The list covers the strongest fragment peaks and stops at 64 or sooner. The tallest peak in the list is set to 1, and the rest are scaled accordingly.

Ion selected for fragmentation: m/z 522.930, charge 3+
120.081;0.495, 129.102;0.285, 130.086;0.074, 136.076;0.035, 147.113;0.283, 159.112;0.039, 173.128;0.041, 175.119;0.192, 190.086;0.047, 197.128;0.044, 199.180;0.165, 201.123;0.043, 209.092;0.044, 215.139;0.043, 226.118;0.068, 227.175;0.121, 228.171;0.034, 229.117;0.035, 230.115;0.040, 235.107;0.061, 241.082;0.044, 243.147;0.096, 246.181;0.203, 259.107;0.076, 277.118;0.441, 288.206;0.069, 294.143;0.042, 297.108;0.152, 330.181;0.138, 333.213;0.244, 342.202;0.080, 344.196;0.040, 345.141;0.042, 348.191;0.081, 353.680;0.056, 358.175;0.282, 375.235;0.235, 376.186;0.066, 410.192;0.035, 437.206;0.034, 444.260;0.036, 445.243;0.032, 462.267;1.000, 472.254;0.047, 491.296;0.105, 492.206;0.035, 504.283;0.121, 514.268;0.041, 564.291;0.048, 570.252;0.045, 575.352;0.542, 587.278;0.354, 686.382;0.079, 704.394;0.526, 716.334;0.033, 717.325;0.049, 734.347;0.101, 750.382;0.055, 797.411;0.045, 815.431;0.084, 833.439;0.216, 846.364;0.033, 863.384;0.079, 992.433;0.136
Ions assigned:
120.081 → F immonium
173.128 → internal-LS-CO
175.119 → y1
201.123 → internal-LS
226.118 → b2-NH3
230.115 → internal-TQ
243.147 → b2
259.107 → internal-FE-H2O
277.118 → internal-FE
288.206 → y2
294.143 → b5²⁺
344.196 → b3
345.141 → internal-TQD
375.235 → y3
444.260 → y4-H2O
445.243 → y4-NH3
462.267 → y4
472.254 → b4
492.206 → internal-TQDF
570.252 → b5-NH3
575.352 → y5
587.278 → b5
686.382 → y6-H2O
704.394 → y6
716.334 → b6-H2O
717.325 → b6-NH3
734.347 → b6
815.431 → y7-H2O
833.439 → y7
846.364 → b7-NH3
863.384 → b7
992.433 → b8
Best candidate: NKTQDFEELSSIR
Estimated probability: 0.99
Modifications: none | Calculated monoisotopic mass: 1565.7686 Da | Bonds covered: 11 of 12 | Neutral mass: 1565.768 Da | Residues the ladder does not order: N1-K2

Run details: Recorded for this sample: run type: standard. Fragmented by HCD. Sample: chemically synthesised peptides.